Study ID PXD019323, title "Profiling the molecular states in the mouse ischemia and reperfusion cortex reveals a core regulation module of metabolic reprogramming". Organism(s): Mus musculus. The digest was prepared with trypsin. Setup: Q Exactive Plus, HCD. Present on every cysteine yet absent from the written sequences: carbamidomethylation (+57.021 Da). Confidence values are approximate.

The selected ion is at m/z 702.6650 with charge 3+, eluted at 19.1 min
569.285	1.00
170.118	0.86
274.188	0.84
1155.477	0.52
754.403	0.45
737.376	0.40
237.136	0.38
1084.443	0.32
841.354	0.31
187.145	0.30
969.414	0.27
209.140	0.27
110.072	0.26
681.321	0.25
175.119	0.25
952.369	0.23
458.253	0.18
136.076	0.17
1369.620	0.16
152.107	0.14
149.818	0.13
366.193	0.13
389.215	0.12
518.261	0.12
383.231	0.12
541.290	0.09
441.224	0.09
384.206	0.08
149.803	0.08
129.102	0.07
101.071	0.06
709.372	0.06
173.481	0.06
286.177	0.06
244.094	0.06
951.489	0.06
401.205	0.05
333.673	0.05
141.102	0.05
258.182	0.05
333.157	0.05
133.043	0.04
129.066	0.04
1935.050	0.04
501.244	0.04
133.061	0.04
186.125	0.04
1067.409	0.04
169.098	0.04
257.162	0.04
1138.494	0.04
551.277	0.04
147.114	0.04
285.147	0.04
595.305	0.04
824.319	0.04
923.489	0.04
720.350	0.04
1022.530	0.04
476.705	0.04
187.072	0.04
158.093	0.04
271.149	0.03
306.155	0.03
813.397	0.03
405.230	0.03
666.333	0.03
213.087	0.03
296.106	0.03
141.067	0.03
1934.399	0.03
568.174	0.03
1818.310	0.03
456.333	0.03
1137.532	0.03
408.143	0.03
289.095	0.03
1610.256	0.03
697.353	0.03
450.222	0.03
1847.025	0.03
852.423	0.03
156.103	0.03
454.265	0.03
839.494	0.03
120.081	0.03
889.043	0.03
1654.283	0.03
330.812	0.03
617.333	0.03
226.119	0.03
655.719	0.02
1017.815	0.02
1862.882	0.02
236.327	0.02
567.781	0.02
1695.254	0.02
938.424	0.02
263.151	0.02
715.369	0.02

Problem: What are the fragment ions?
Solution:
y1: 175.12
y2: 274.19
y3: 389.22
y4: 518.26
y5: 681.32
y6: 841.35
y7: 969.41
y8: 1084.44
y9: 1155.48
y10: 1369.62
b2: 237.14
b3: 384.21
b4: 441.22
b5: 569.29
b5^2: 285.15
b6: 666.33
b6^2: 333.67
b7: 737.38
y1-NH3: 158.09
y2-NH3: 257.16
y6-NH3: 824.32
y8-NH3: 1067.41
b3-H2O: 366.19
b5-H2O: 551.28
b7-NH3: 720.35
a2: 209.14
a5: 541.29
internal-PA-CO: 141.10
internal-PA: 169.10
internal-AD: 187.07
internal-QP: 226.12
internal-DQ: 244.09
internal-AK[hydroxyisobutyryl]-CO: 258.18
internal-AK[hydroxyisobutyryl]: 286.18
internal-QC: 289.10
internal-FGQ: 333.16
internal-PAK[hydroxyisobutyryl]: 383.23
internal-K[hydroxyisobutyryl]AD: 401.21
internal-YED: 408.14
internal-PAK[hydroxyisobutyryl]A: 454.27
internal-CYED: 568.17
internal-PAK[hydroxyisobutyryl]ADQ: 697.35
immonium Q: 101.07
immonium H: 110.07
immonium F: 120.08
immonium C(cam): 133.04
immonium Y: 136.08

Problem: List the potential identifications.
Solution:
#1 HVFGQPAK[hydroxyisobutyryl]ADQCYEDVR	90%

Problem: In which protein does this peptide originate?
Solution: Coronin-1A (Coro1a, O89053), residues 13 to 29.

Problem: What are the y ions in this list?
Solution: y1, y2, y3, y4, y5, y6, y7, y8, y9 and y10.

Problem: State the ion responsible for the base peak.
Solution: The peak at m/z 569.285 is b5: the first 5 residues (HVFGQ), charge 1+.